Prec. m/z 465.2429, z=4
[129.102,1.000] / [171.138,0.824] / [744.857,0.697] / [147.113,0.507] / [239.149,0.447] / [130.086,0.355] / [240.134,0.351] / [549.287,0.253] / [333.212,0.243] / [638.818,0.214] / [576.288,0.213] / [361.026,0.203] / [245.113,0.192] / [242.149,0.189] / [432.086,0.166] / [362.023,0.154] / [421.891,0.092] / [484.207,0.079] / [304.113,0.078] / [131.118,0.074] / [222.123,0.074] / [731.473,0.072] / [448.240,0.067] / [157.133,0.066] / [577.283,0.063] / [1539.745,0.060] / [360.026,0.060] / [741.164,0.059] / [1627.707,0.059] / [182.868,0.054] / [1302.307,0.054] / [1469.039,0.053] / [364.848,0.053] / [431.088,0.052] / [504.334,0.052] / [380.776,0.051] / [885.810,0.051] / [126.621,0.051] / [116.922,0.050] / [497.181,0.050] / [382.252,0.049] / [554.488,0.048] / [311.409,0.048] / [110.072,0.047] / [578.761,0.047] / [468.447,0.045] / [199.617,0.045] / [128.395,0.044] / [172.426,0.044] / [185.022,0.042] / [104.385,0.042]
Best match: IQKPDNRPC[Carbamidomethyl]SITDSVK, probability 0.90
Formula: C77H132N24O27S | Error: +0.6 ppm | Explained intensity: 45% | Backbone bonds with an ion: 7 of 15 | Protein match: ABI family member 3 binding protein (ABI3BP, A0A3Q2KRV3) | Organism: Equus caballus | Termini: one end was not made by the enzyme
Interpreted peaks: y1-H2O (129.102) | y13++ (744.857) | y1 (147.113) | y1-NH3 (130.086) | y5 (549.287) | y3 (333.212) | y11++ (638.818) | b2 (242.149) | internal TDS (304.113) | y4 (448.240)

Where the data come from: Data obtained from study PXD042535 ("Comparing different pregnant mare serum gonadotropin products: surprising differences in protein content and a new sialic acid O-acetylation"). Taxonomy: Equus caballus. Experimental condition: material: pregnant mare serum gonadotropin product; product: company D. Digested with trypsin. Source instrument: Q Exactive.